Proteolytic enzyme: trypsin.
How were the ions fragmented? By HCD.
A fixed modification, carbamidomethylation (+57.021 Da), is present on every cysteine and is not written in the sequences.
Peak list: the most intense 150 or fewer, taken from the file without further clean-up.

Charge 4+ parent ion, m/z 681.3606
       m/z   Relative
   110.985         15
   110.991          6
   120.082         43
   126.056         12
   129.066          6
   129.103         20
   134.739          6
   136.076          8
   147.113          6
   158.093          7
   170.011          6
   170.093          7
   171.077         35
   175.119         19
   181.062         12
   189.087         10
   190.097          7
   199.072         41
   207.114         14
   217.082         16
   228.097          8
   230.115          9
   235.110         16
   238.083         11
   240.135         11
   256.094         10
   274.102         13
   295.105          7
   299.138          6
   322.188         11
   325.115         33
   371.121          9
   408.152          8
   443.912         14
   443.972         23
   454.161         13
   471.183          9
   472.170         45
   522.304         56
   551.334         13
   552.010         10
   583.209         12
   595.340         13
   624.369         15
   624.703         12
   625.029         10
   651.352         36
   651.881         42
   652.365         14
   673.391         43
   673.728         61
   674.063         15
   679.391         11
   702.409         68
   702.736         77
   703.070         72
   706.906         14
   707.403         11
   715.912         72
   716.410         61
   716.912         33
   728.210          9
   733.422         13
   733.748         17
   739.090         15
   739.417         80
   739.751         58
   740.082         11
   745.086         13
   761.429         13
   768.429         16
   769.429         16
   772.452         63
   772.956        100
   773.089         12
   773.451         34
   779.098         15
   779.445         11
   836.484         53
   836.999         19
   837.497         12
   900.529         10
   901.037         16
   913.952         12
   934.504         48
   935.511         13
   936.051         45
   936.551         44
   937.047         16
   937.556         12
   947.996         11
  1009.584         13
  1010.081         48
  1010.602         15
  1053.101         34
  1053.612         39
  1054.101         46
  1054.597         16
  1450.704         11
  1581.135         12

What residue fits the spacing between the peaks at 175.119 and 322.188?
The gap equals 147.069 and corresponds to phenylalanine (F), which has a residue mass of 147.068.

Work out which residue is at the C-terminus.
Arginine, i.e. R.

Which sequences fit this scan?
ESGDTQSFAQKLQLRVPSVESLFR
Certainty: secure, 99%

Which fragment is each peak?
120.082: imm. F
158.093: y1-NH3
175.119: y1
189.087: a2
199.072: b2-H2O
207.114: internal SF-CO
217.082: b2
230.115: internal TQ
235.110: internal SF
256.094: b3-H2O
274.102: b3
322.188: y2
371.121: b4-H2O
472.170: b5-H2O
522.304: y4
595.340: y10++
624.369: y16+++
624.703: y16+++ isotope
651.352: y5
651.881: y11++
673.391: y17+++
673.728: y17+++ isotope
674.063: y17+++ 2nd isotope
702.409: y18+++
706.906: y12-H2O++
707.403: y12-H2O++ isotope
715.912: y12++
716.410: y12++ isotope
716.912: y12++ 2nd isotope
745.086: y19+++
772.452: y13++
772.956: y13++ isotope
773.451: y13++ 2nd isotope
900.529: y15++
901.037: y15++ isotope
934.504: y8
935.511: y8 isotope
936.051: y16++
936.551: y16++ isotope
937.047: y16++ 2nd isotope
937.556: y16++ 3rd isotope
1009.584: y17++
1053.101: y18++
1053.612: y18++ isotope

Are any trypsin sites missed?
Yes, 2: after K11 and R15.

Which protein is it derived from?
Golgin subfamily A member 4 (GOLGA4, Q13439), residues 54 to 77.